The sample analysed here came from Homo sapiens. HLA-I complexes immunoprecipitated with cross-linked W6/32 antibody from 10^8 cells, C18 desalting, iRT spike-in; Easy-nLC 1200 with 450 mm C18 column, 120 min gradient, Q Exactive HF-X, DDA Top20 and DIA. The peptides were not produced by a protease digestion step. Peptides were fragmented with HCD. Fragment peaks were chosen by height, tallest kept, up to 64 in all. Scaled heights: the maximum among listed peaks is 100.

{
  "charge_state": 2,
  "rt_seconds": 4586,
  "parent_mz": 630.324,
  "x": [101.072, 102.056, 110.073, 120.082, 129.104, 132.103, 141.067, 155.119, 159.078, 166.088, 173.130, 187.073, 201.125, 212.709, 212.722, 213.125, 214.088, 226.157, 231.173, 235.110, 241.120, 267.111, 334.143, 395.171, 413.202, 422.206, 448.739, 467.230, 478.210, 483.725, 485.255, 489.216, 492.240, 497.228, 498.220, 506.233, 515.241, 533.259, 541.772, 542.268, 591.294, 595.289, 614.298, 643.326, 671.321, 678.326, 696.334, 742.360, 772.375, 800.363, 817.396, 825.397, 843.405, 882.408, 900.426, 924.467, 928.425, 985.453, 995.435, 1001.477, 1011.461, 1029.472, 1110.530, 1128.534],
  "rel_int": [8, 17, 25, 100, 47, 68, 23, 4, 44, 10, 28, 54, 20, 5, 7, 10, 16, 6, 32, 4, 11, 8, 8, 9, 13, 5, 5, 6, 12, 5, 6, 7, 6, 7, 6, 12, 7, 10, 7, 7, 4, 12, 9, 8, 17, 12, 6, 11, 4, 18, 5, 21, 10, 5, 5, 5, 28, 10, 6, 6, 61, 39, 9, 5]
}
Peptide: GEFSLHEQTVL
Chance of being right: 0.99
Modifications: none | Formula: C56H86N14O19 | Calculated monoisotopic mass: 1258.6194 Da | Explained intensity: 66% | Bond coverage: 7 of 10 | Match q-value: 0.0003 | Protein match: RNA helicase aquarius (AQR, O60306) | Location: 136-146 | Organism: Homo sapiens
Peaks accounted for:
132.10: y1
231.17: y2
187.07: b2
334.14: b3
671.32: b6
800.36: b7
928.43: b8
1029.47: b9
515.24: b9^2
1128.53: b10
1011.46: b9-H2O
506.23: b9-H2O^2
1110.53: b10-H2O
159.08: a2
643.33: a6
772.38: a7
900.43: a8
1001.48: a9
173.13: int(SL-CO)
201.13: int(SL)
235.11: int(FS)
267.11: int(HE)
395.17: int(HEQ)
467.23: int(SLHE)
485.26: int(FSLH)
101.07: immonium Q
102.06: immonium E
110.07: immonium H
120.08: immonium F